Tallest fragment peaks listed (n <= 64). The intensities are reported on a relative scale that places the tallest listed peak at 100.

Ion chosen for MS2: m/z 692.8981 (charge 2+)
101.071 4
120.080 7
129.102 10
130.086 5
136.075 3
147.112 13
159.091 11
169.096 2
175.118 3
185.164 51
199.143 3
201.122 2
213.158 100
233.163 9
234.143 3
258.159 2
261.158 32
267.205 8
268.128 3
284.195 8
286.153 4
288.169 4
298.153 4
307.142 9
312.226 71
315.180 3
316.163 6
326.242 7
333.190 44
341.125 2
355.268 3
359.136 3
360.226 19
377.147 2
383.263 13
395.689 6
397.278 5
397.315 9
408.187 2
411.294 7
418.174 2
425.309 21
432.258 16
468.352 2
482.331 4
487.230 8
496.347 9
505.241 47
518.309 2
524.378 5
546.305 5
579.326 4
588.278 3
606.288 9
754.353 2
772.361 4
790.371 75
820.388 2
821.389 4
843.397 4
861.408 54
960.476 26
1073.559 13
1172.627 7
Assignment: LVVLVAPSTPTC[Carbamidomethyl]K (confident, 99%)
Modified residues: carbamidomethylation on C12 | Molecular formula: C62H109N15O18S | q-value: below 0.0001 | From protein: Ig-like domain-containing protein (LOC115579705, A0A671WZ22) | Organism: Sparus aurata
Peak assignments:
- y1-H2O, 129.102
- y1-NH3, 130.086
- y1, 147.112
- int. AP, 169.096
- a2, 185.164
- int. VV, 199.143
- b2, 213.158
- int. LVA, 284.195
- y2, 307.142
- b3, 312.226
- int. PTC[Carbamidomethyl]-H2O, 341.125
- int. PTC[Carbamidomethyl], 359.136
- int. VLVA, 383.263
- y7^2, 395.689
- a4, 397.315
- y3, 408.187
- int. VVLV, 411.294
- b4, 425.309
- y4-H2O, 487.230
- y4, 505.241
- b5, 524.378
- y5-H2O, 588.278
- y5, 606.288
- y7-H2O, 772.361
- y7, 790.371
- y8-H2O, 843.397
- y8, 861.408
- y9, 960.476
- y10, 1073.559
- y11, 1172.627

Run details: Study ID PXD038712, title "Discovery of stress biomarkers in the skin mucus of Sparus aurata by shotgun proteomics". The sample under study is from Sparus aurata. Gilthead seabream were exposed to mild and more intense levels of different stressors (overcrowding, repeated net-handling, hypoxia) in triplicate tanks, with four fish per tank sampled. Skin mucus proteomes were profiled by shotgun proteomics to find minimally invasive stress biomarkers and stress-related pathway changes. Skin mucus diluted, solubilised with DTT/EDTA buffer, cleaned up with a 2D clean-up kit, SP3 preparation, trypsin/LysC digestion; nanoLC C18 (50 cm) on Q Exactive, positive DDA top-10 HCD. The sample: material: skin mucus; treatment: hypoxia. The proteins had been digested by trypsin. Which instrument? Q Exactive.